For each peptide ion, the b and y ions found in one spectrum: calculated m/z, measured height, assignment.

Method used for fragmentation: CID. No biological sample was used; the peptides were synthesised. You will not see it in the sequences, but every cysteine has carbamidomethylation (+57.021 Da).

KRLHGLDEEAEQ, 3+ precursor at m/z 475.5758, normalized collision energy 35
143.105 1 b2(2+)
147.076 50 y1
268.177 2 b4(2+)
276.119 11 y2
285.203 2 b2
296.688 1 b5(2+)
347.156 6 y3
353.230 7 b6(2+)
398.287 9 b3
410.743 28 b7(2+)
475.264 1 b8(2+)
476.199 1 y4
514.220 6 y9(2+)
535.346 3 b4
539.786 43 b9(2+)
575.304 167 b10(2+)
592.368 63 b5
605.241 11 y5
639.826 999 b11(2+)
648.813 60 y11(2+)
705.452 4 b6
720.268 1 y6
820.479 3 b7
833.352 1 y7
890.374 1 y8
949.521 1 b8
1027.433 1 y9
1078.564 1 b9
1149.601 1 b10

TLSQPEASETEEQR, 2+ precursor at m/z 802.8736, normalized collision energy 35
302.171 17 b3
303.178 36 y2
430.230 90 b4
432.220 49 y3
439.696 1 y7(2+)
475.215 1 y8(2+)
527.282 7 b5
539.736 2 y9(2+)
561.263 53 y4
656.325 24 b6
662.310 115 y5
727.362 52 b7
752.350 8 y13(2+)
791.353 70 y6
814.394 13 b8
878.385 243 y7
943.437 27 b9
949.422 125 y8
1044.484 14 b10
1078.465 48 y9
1175.517 999 y10
1302.570 16 b12
1303.576 39 y11
1390.608 69 y12
1430.628 14 b13
1503.692 1 y13

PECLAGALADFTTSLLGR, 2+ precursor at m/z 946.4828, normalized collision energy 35
345.224 131 y3
387.133 181 b3
458.309 87 y4
500.217 98 b4
505.269 23 y9(2+)
545.341 158 y5
571.254 208 b5
597.330 71 y11(2+)
628.276 63 b6
646.388 190 y6
661.359 79 y13(2+)
696.878 30 y14(2+)
699.313 295 b7
747.436 202 y7
753.420 63 y15(2+)
812.397 391 b8
833.435 999 y16(2+)
883.434 301 b9
894.504 426 y8
998.461 176 b10
1009.531 568 y9
1080.568 931 y10
1145.530 89 b11
1193.652 704 y11
1246.577 65 b12
1264.690 193 y12
1321.711 731 y13
1347.625 30 b13
1392.748 314 y14
1434.657 34 b14
1505.832 76 y15
1547.741 35 b15
1660.825 33 b16
1665.863 44 y16
1717.847 16 b17

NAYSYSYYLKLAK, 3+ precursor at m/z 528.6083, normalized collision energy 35
186.087 42 b2
218.150 1 y2
230.168 2 y4(2+)
331.234 9 y3
349.151 30 b3
368.242 9 y6(2+)
436.183 8 b4
449.773 12 y7(2+)
459.329 7 y4
493.289 55 y8(2+)
572.413 4 y5
574.821 47 y9(2+)
599.246 3 b5
618.337 142 y10(2+)
627.295 3 b10(2+)
686.278 7 b6
699.869 999 y11(2+)
719.356 3 b12(2+)
735.387 77 y12(2+)
735.476 77 y6
849.341 1 b7
898.540 2 y7
985.572 1 y8
1125.489 1 b9
1148.635 1 y9
1253.584 1 b10

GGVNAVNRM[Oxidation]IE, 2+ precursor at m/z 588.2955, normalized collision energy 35
214.119 24 b3
261.145 85 y2
328.162 28 b4
384.709 12 b8(2+)
389.200 4 y6(2+)
399.199 81 b5
408.180 60 y3
424.718 5 y7(2+)
458.227 316 b9(2+)
481.740 195 y8(2+)
498.267 105 b6
514.769 999 b10(2+)
531.274 41 y9(2+)
559.785 2 y10(2+)
564.281 102 y4
612.310 25 b7
678.324 380 y5
768.411 76 b8
777.392 285 y6
848.429 97 y7
915.447 205 b9
962.472 65 y8
1028.531 69 b10
1061.541 1 y9

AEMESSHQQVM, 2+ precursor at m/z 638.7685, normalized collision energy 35
201.087 16 b2
249.127 83 y2
332.127 18 b3
365.171 1 y6(2+)
377.185 8 y3
461.170 33 b4
473.208 13 y8(2+)
505.244 28 y4
514.709 313 b9(2+)
538.729 67 y9(2+)
548.202 22 b5
564.243 999 b10(2+)
603.250 11 y10(2+)
635.234 1 b6
642.303 1 y5
729.335 21 y6
772.293 26 b7
816.367 48 y7
900.352 26 b8
945.409 27 y8
1028.410 268 b9
1076.450 30 y9
1127.479 108 b10

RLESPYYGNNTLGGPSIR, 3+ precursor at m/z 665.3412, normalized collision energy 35
200.121 1 b3(2+)
236.648 3 y4(2+)
265.158 3 y5(2+)
270.192 2 b2
288.203 15 y2
350.211 22 y7(2+)
373.695 7 b6(2+)
375.235 7 y3
399.235 16 b3
400.735 9 y8(2+)
455.227 42 b7(2+)
457.756 13 y9(2+)
472.288 148 y4
483.738 40 b8(2+)
486.267 35 b4
514.778 20 y10(2+)
529.309 255 y5
540.759 33 b9(2+)
543.289 63 y11(2+)
586.331 999 y6
597.781 144 b10(2+)
624.820 70 y12(2+)
648.304 694 b11(2+)
699.415 357 y7
704.846 985 b12(2+)
733.357 374 b13(2+)
746.383 141 b6
754.878 38 y14(2+)
761.868 211 b14(2+)
798.394 16 y15(2+)
800.462 90 y8
810.394 14 b15(2+)
909.446 80 b7
910.452 257 b17(2+)
914.505 30 y9
919.458 2 y17(2+)
966.468 41 b8
1028.548 9 y10
1080.511 39 b9
1085.570 20 y11
1194.554 34 b10
1248.633 2 y12
1295.601 22 b11
1465.707 1 b13
1522.729 2 b14

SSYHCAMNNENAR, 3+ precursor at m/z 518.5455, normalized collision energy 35
175.071 272 b2
175.119 272 y1
238.100 38 b4(2+)
245.124 102 y4(2+)
246.156 205 y2
302.146 224 y5(2+)
318.116 208 b5(2+)
338.135 41 b3
359.167 211 y6(2+)
360.199 700 y3
419.155 631 b7(2+)
424.688 220 y7(2+)
460.206 265 y8(2+)
475.194 473 b4
476.176 806 b8(2+)
489.242 999 y4
533.197 371 b9(2+)
540.221 128 y9(2+)
597.719 371 b10(2+)
603.284 615 y5
635.224 144 b5
654.740 759 b11(2+)
690.259 442 b12(2+)
690.283 442 y11(2+)
706.261 455 b6
717.327 433 y6
837.302 315 b7
848.368 105 y7
919.405 10 y8
951.345 112 b8
1065.388 24 b9
1079.436 14 y9

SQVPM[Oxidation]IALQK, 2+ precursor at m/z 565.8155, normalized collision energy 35
216.098 308 b2
275.171 10 y2
286.692 1 y5(2+)
315.166 270 b3
360.210 3 y6(2+)
388.255 33 y3
408.736 92 y7(2+)
412.219 6 b4
458.270 108 y8(2+)
459.293 40 y4
522.299 8 y9(2+)
559.254 10 b5
572.377 12 y5
672.339 34 b6
719.412 7 y6
743.376 27 b7
816.465 999 y7
856.460 22 b8
915.533 234 y8
984.518 35 b9